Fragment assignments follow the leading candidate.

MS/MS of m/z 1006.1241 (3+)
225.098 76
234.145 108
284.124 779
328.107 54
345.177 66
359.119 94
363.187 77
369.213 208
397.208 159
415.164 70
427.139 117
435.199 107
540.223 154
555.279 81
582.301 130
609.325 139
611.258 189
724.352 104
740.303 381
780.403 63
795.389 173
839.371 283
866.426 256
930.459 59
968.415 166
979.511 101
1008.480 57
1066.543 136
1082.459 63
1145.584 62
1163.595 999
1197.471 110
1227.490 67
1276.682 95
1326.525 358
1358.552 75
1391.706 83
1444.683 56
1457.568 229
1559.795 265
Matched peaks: 234.145 is y2 +SK, 363.187 is y3 +E, 609.325 is y5 +FV, 724.352 is y6 +D, 795.389 is y7 +A, 866.426 is y8 +A, 979.511 is y9 +L, 1066.543 is y10 +S, 1163.595 is y11 +P, 582.301 is y11^2, 1276.682 is y12 +L, 1391.706 is y13 +D, 1559.795 is y15 +PA, 780.403 is y15^2, 427.139 is b3 +[+27.9949]-SHC[+71.0371], 540.223 is b4 +I, 611.258 is b5 +A, 740.303 is b6 +E, 839.371 is b7 +V, 968.415 is b8 +E, 1082.459 is b9 +N, 1326.525 is b11 +DE, 1457.568 is b12 +M, 345.177 is y3-H2O, 1145.584 is y11-H2O, 225.098 is a2, 284.124 is int PAD, 359.119 is int END, 369.213 is int PSLA, 397.208 is int PADL, 415.164 is int MPAD, 555.279 is int PSLAAD
Peptide call: [+27.9949]-SHC[+71.0371]IAEVENDEMPADLPSLAADFVESK [0.75]; alternatively S[+27.9949]HC[+71.0371]IAEVENDEMPADLPSLAADFVESK [0.15]
Species: Homo sapiens

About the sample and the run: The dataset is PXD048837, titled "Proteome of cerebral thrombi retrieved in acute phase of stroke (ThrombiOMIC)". The sample comes from Homo sapiens. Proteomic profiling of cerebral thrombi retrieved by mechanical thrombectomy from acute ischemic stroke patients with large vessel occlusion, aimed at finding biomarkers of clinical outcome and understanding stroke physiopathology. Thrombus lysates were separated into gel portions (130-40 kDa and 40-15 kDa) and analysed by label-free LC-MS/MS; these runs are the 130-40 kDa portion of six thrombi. Experimental condition: material: cerebral thrombus; clinical group: acute ischemic stroke with large vessel occlusion; treatment: mechanical thrombectomy; extract: gel portion 130-40 kDa, in-gel tryptic digest. Cleaved with trypsin. Run on Q Exactive, fragmented with HCD.